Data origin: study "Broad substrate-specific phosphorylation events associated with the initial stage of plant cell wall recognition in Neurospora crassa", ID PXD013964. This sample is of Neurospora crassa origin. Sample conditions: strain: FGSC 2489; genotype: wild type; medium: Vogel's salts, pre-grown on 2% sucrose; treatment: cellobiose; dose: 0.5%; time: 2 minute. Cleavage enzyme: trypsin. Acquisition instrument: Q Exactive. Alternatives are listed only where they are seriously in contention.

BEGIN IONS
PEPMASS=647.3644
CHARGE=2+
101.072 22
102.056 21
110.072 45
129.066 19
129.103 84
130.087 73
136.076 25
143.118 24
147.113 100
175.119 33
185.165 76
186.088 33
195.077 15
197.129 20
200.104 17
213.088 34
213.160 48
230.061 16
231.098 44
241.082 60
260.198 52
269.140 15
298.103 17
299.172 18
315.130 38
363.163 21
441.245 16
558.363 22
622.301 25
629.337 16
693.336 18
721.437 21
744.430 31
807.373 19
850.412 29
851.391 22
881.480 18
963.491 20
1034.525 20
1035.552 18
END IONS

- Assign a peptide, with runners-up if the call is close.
  #1 VLEAHGNELAIK (99%)

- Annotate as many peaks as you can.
  102.06	immonium E
110.07	immonium H
129.10	y1-H2O
130.09	y1-NH3
147.11	y1
185.17	a2
213.16	b2
260.20	y2
441.25	y8++
744.43	y7
850.41	b8
881.48	y8
963.49	b9
1034.53	b10

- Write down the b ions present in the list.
  b2, b8, b9 and b10.

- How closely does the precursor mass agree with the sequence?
  Against the calculated m/z of 647.3617, the error is +4.2 ppm.

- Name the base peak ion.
  For m/z 147.113, the assignment is y1: the last residue (K), charge 1+.

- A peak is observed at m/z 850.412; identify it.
  m/z 850.412 corresponds to b8, i.e. the first 8 residues (VLEAHGNE), charge 1+.